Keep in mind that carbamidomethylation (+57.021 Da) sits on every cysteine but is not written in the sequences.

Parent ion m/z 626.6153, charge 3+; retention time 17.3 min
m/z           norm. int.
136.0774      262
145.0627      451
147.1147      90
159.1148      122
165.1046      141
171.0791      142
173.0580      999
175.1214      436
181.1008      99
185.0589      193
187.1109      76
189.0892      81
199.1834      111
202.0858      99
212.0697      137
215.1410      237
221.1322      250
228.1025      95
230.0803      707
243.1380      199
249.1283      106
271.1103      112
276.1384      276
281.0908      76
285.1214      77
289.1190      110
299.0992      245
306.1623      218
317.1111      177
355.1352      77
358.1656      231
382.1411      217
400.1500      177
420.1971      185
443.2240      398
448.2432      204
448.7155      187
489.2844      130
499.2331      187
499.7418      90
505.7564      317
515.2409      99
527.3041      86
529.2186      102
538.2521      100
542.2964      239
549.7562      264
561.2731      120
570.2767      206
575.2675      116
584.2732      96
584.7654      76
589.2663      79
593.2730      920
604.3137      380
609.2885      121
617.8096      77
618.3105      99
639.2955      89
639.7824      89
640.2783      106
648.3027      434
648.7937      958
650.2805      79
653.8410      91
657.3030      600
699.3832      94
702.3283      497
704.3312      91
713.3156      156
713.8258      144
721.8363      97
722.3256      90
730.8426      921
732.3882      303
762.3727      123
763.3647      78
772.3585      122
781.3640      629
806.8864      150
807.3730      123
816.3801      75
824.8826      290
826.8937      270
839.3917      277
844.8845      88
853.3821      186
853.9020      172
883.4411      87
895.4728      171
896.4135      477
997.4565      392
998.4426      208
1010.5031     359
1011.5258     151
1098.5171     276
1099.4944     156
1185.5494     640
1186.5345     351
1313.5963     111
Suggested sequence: DGGSTFQSTTGHCVHMR
Reliability: confident, 99%
Competing matches: none
PTMs: only the fixed ones
Chemical formula: C75H116N26O27S2
Intensity explained: 63%
Bonds covered: 15 of 16
Protein: Heterogeneous nuclear ribonucleoprotein H (HNRNPH1, P31943)
Organism: Homo sapiens
Precursor neutral mass: 1876.824 Da
Cleavage: one end was not made by the enzyme
Ion assignments: 175.1214 (y(1)); 306.1623 (y(2)); 443.2240 (y(3)); 542.2964 (y(4)); 702.3283 (y(5)); 839.3917 (y(6)); 420.1971 (y(6)^2+); 896.4135 (y(7)); 448.7155 (y(7)^2+); 997.4565 (y(8)); 499.2331 (y(8)^2+); 1098.5171 (y(9)); 549.7562 (y(9)^2+); 1185.5494 (y(10)); 593.2730 (y(10)^2+); 1313.5963 (y(11)); 657.3030 (y(11)^2+); 730.8426 (y(12)^2+); 781.3640 (y(13)^2+); 824.8826 (y(14)^2+); 853.3821 (y(15)^2+); 173.0580 (b(2)); 230.0803 (b(3)); 317.1111 (b(4)); 584.2732 (y(10)-H2O^2+); 584.7654 (y(10)-NH3^2+); 648.3027 (y(11)-H2O^2+); 648.7937 (y(11)-NH3^2+); 721.8363 (y(12)-H2O^2+); 722.3256 (y(12)-NH3^2+); 772.3585 (y(13)-H2O^2+); 844.8845 (y(15)-NH3^2+); 212.0697 (b(3)-H2O); 299.0992 (b(4)-H2O); 400.1500 (b(5)-H2O); 145.0627 (a(2)); 202.0858 (a(3)); 289.1190 (a(4)); 171.0791 (internal ST-H2O); 189.0892 (internal ST); 221.1322 (internal TF-CO); 249.1283 (internal TF); 276.1384 (internal FQ)

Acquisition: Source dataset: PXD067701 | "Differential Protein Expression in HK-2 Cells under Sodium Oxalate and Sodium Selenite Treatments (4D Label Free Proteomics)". The origin of the sample is Homo sapiens. Sample details: strain: HK-2; material: cells; treatment: sodium oxalate. Digestion enzyme: trypsin. These are HCD spectra acquired on Q Exactive.